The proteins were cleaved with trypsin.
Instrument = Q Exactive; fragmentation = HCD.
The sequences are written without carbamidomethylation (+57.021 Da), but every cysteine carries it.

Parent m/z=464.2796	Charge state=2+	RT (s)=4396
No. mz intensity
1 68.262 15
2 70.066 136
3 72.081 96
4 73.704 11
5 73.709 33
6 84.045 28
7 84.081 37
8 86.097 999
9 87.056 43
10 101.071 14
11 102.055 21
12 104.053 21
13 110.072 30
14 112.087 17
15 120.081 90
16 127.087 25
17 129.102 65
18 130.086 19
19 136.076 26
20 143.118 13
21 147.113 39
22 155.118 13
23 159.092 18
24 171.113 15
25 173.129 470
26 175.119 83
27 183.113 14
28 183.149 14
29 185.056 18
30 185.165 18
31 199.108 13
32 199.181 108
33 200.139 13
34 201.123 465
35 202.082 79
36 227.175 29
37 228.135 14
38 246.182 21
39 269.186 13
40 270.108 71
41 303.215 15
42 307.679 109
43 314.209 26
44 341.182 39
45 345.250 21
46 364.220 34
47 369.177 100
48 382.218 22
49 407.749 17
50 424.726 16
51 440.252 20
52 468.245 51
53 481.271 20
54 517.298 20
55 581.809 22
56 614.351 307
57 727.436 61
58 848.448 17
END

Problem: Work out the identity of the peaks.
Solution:
  147.113 y1 +K
  246.182 y2 +V
  345.250 y3 +V
  517.298 y5 +GD
  614.351 y6 +P
  307.679 y6++
  727.436 y7 +L
  364.220 y7++
  201.123 b2 +SL
  314.209 b3 +L
  129.102 y1-H2O
  130.086 y1-NH3
  183.113 b2-H2O
  173.129 a2
  199.181 int. LL-CO
  227.175 int. LL
  270.108 int. PGD
  369.177 int. PGDV
  468.245 int. PGDVV
  70.066 Imm-P
  72.081 Imm-V
  84.081 Imm-K-NH3
  86.097 Imm-L/I

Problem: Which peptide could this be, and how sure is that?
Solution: SLLPGDVVK (prob. 99%)